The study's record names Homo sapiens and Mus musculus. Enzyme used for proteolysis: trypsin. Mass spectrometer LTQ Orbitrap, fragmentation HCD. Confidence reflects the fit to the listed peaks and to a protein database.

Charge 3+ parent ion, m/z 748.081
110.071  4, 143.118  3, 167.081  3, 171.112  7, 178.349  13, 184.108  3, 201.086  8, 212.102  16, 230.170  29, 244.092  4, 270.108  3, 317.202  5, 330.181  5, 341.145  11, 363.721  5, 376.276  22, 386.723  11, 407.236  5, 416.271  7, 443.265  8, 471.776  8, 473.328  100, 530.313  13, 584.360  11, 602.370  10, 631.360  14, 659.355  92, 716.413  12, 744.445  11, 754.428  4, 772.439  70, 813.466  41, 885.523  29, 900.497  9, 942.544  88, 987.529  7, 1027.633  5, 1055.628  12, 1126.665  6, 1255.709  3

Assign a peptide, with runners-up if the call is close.
(tmt)-SVNEILGLAESSPNEPK(tmt), probability 99%

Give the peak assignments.
376.276 [y1], 473.328 [y2], 602.370 [y3], 716.413 [y4], 813.466 [y5], 407.236 [y5^2], 900.497 [y6], 987.529 [y7], 317.202 [b1], 416.271 [b2], 530.313 [b3], 659.355 [b4], 772.439 [b5], 885.523 [b6], 942.544 [b7], 1055.628 [b8], 1126.665 [b9], 1255.709 [b10], 584.360 [y3-H2O], 754.428 [b5-H2O], 631.360 [a4], 744.445 [a5], 1027.633 [a8], 143.118 [internal LG-CO], 171.112 [internal LG], 184.108 [internal PN-CO], 201.086 [internal AE], 212.102 [internal PN], 244.092 [internal NE], 341.145 [internal PNE], 230.170 [whole tag]

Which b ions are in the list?
b1, b2, b3, b4, b5, b6, b7, b8, b9 and b10.